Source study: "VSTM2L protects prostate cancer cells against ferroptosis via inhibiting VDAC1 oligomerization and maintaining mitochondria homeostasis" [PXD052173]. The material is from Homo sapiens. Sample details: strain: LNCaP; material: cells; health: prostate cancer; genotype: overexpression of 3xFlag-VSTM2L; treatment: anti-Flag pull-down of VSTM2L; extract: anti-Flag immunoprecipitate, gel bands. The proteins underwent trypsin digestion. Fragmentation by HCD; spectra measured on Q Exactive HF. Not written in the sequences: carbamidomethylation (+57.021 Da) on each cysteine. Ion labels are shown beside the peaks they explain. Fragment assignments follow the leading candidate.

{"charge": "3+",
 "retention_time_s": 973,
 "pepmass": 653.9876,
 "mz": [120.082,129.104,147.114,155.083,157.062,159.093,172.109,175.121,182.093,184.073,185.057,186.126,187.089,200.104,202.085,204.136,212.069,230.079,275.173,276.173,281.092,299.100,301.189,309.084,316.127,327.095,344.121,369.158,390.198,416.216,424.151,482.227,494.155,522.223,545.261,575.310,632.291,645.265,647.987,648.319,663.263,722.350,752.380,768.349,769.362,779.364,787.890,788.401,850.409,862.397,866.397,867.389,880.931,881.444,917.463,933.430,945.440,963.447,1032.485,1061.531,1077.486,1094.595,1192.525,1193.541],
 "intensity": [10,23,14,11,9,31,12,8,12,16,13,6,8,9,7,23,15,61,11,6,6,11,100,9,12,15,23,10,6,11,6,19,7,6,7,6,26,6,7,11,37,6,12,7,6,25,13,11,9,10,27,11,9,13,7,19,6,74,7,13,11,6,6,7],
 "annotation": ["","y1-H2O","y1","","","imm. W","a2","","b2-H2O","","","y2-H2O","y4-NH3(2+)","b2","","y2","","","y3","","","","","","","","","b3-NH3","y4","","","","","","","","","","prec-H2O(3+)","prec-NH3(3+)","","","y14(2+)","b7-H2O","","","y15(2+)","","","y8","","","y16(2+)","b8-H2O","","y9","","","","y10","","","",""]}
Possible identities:
#1 QAWASNQLKASQQEDAGK	99%
Calculated mass: 1958.9446 Da; Intensity explained: 29%; Cleavages seen: 10 of 17; Source protein: V-set and transmembrane domain-containing protein 2-like protein (VSTM2L, Q96N03); Taxon: Homo sapiens; Observed mass: 1958.941 Da